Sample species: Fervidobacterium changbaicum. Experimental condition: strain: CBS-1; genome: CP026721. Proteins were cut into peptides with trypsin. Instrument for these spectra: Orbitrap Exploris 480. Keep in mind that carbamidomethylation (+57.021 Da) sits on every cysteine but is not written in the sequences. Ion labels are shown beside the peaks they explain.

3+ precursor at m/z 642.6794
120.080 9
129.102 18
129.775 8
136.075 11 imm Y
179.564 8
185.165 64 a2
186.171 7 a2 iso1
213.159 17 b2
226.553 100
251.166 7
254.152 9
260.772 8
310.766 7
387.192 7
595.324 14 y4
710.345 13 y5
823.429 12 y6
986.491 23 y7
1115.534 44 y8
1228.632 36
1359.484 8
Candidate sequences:
1. VIGTLDVIEYIDYKER, 0.90
Calculated mass: 1925.0146 Da